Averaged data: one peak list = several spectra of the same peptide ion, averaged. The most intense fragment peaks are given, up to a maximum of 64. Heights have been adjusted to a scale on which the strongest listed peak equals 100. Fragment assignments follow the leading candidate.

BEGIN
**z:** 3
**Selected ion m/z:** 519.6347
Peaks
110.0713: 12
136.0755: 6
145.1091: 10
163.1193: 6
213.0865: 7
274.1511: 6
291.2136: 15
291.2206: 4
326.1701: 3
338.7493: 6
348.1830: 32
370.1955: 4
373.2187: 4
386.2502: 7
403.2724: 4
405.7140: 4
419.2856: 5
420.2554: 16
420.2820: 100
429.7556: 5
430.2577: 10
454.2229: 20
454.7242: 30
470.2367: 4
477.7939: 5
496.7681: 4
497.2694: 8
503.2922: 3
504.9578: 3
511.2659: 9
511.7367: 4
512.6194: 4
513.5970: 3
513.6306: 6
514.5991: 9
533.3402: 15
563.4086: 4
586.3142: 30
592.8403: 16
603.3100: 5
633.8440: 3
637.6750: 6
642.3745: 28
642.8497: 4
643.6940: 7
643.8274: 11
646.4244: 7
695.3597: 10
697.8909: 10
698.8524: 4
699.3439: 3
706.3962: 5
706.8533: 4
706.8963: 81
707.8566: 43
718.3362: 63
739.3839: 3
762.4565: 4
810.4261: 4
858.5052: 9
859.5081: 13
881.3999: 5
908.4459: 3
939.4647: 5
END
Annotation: 136.0755 -> imm(Y); 145.1091 -> intact tag; 274.1511 -> b(1); 291.2136 -> y(1); 338.7493 -> y(3)^2; 373.2187 -> b(2); 420.2820 -> y(4)^2; 477.7939 -> y(5)^2; 513.6306 -> precursor-18^3; 563.4086 -> y(2); 592.8403 -> y(7)^2; 603.3100 -> b(4); 633.8440 -> b(8)^2; 642.3745 -> y(8)^2; 718.3362 -> b(5); 881.3999 -> b(6)
Proposed sequence: (+144.10)-EVTEDYIK(+144.10)K(+144.10)
Reliability: 0.99
Also possible: none
Elemental formula: C62[13C]9H117N14[15N]3O21 | Matched intensity: 36% | Cleavages seen: 7 of 8

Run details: The material is from Plasmodium falciparum. Acquired with HCD fragmentation.